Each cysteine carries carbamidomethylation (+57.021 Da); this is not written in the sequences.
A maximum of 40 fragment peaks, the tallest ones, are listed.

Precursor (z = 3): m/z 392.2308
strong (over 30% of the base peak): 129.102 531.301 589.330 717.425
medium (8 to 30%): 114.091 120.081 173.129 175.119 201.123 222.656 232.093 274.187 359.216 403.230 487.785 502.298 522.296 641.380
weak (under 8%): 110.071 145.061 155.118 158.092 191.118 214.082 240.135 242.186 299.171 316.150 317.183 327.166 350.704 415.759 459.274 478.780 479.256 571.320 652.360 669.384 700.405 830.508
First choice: LSGSLKSVEVR [secure, 99%]
PTMs: none | Chemical formula: C50H91N15O17 | Error: -1.0 ppm | Precursor neutral mass: 1173.671 Da | Residues whose order the peaks leave open: none
Peak assignments: y5 (589.33), y6 (717.43), y10^2 (531.30), y1 (175.12), internal SGS (232.09), a2 (173.13), y4 (502.30), y2 (274.19), y9^2 (487.79), y6^2 (359.22), y3 (403.23), b2 (201.12), y10-18^2 (522.30), y8^2 (459.27), internal SGS-18 (214.08), y7 (830.51), internal LK (242.19), internal SG (145.06), b4-18 (327.17), y9-18^2 (478.78), y7^2 (415.76), y5-18 (571.32), y6-17^2 (350.70), y1-17 (158.09), b3-18 (240.14), y6-17 (700.41), internal SVE (316.15)

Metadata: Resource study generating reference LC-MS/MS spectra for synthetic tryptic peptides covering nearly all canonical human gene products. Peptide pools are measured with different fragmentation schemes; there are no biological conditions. Conditions of this sample: run type: standard. The data were collected using HCD fragmentation. These are synthetic peptides, not a digest.